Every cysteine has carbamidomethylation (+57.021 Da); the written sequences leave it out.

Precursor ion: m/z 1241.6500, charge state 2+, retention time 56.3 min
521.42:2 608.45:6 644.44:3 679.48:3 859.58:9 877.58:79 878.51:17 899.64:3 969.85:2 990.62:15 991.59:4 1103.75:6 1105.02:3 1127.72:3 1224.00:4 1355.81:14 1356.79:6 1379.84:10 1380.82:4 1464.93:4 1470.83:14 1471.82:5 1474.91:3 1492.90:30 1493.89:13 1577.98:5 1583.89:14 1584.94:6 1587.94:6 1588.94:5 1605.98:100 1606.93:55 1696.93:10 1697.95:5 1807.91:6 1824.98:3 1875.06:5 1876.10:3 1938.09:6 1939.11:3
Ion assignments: [(521.42, "y5"), (608.45, "y6"), (679.48, "y7"), (859.58, "y9-H2O"), (877.58, "y9"), (878.51, "y9 M+1"), (899.64, "b8"), (969.85, "y18++"), (990.62, "y10"), (991.59, "y10 M+1"), (1103.75, "y11"), (1127.72, "b10"), (1355.81, "y13"), (1356.79, "y13 M+1"), (1379.84, "b12"), (1380.82, "b12 M+1"), (1464.93, "a13"), (1470.83, "y14"), (1471.82, "y14 M+1"), (1474.91, "b13-H2O"), (1492.90, "b13"), (1493.89, "b13 M+1"), (1577.98, "a14"), (1583.89, "y15"), (1584.94, "y15 M+1"), (1587.94, "b14-H2O"), (1605.98, "b14"), (1606.93, "b14 M+1"), (1696.93, "y16"), (1697.95, "y16 M+1"), (1824.98, "y17"), (1875.06, "b17"), (1876.10, "b17 M+1"), (1938.09, "y18"), (1939.11, "y18 M+1")]
Possible peptides:
- ICASILQLLDDHLIPTASTGESK [99%]
Mods: only the fixed ones
Chemical formula: C107H180N28O37S
Matched intensity: 96%
Bonds covered: 12 of 22
Taxon: Chlamydomonas reinhardtii
Measured neutral mass: 2481.285 Da
Residues whose order the peaks leave open: I1-I5, D11-H12, P15-T16, T19-K23

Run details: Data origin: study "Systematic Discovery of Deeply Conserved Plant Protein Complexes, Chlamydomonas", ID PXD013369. Sample from Chlamydomonas reinhardtii. The sample: run type: fraction series; material: whole cells; fraction: 50. Proteins were digested with trypsin. The experiment used CID for fragmentation. Fragment m/z values are accurate only to about 0.5.